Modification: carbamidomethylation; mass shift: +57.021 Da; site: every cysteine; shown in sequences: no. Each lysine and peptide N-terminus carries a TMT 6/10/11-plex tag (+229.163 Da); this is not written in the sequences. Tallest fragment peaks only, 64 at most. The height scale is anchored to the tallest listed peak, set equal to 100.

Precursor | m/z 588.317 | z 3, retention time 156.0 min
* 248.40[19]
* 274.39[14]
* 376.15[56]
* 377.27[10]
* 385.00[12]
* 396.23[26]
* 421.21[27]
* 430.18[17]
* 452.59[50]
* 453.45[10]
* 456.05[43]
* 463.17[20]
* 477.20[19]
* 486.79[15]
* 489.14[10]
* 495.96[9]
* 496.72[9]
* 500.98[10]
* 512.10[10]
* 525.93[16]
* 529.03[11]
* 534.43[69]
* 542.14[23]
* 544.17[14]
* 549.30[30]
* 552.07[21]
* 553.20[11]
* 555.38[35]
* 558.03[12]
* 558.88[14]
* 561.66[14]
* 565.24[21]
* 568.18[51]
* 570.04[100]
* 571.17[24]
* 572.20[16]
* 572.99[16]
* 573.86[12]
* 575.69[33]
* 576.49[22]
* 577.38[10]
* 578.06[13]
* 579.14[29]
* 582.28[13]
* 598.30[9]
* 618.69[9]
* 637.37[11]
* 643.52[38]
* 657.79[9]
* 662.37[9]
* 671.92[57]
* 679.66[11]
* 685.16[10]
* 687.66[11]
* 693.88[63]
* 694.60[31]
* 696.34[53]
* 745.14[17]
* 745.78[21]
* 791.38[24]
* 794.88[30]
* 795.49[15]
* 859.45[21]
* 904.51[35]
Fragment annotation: 534.43 b7++, 671.92 b9++, 696.34 y5, 568.18 y4, 452.59 b6++, 904.51 b6, 794.88 b11++, 421.21 y3, 791.38 b5, 859.45 y6, 430.18 y6++, 486.79 y7++, 582.28 p-H2O+++, 662.37 b4, 598.30 b8++
Proposed sequence: TSPFELYQFFVR (0.99)
Mods: only the fixed ones
Theoretical neutral mass: 1761.9293 Da
Explained intensity: 32%
Backbone bonds with an ion: 7 of 11
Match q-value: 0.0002
From protein: Tyrosine--tRNA ligase, mitochondrial (YARS2, Q9Y2Z4)
Location: 297-308
Residues the ladder does not order: T1-F4, F10-V11

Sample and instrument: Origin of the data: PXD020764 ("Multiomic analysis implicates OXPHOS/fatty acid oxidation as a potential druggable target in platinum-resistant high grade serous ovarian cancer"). organism=Homo sapiens. Conditions of this sample: material: cells; health: high grade serous ovarian cancer; extract: acetyl-lysine peptide enrichment (acetylome); multiplexed conditions: cell line pairs (platinum-sensitive and resistant), carboplatin 8 h, 24 h or vehicle, plus bridge channel. The protease here was trypsin. MS instrument: Orbitrap Fusion | fragmentation: CID. Fragment m/z values are accurate only to about 0.5.